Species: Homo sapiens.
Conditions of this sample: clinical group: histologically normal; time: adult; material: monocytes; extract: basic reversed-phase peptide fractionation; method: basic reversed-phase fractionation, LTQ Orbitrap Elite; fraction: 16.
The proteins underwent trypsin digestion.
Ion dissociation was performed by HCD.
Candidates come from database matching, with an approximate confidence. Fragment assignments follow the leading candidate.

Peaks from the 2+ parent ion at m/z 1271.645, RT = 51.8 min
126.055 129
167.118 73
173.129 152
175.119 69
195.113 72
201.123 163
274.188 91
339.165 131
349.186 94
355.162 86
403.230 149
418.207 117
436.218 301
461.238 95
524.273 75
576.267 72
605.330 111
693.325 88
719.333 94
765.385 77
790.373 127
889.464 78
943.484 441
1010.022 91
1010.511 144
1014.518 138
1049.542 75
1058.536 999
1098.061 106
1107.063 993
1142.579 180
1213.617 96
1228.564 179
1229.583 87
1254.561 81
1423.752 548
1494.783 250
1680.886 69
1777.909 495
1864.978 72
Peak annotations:
| m/z | ion |
|---|---|
| 167.118 | PP-CO internal |
| 173.129 | a2 |
| 175.119 | y1 |
| 195.113 | PP internal |
| 201.123 | b2 |
| 274.188 | y2 |
| 339.165 | PPGS internal |
| 349.186 | PPPG internal |
| 355.162 | PGEA internal |
| 403.230 | y3 |
| 436.218 | PPPGS internal |
| 524.273 | b5 |
| 765.385 | b8 |
| 889.464 | y18^2 |
| 943.484 | y8 |
| 1014.518 | y9 |
| 1049.542 | y22-H2O^2 |
| 1058.536 | y22^2 |
| 1098.061 | y23-H2O^2 |
| 1107.063 | y23^2 |
| 1142.579 | y11 |
| 1213.617 | y12 |
| 1423.752 | y14 |
| 1494.783 | y15 |
| 1777.909 | y18 |
Best match: SLEPPPGSPGEAPLAGAAPSLQDEVR
Certainty: 0.99
Formula: C110H176N30O39
Calculated monoisotopic mass: 2541.2711 Da
Explained intensity: 79%
Backbone bonds with an ion: 14 of 25
Protein: Coiled-coil domain-containing protein 88B (CCDC88B, A6NC98)
Protein positions: 429-454
Species: Homo sapiens
Order not fixed by the main ion series: S1-L2, P6-S8, P9-E11, P13-L14, G16-A17, P19-D23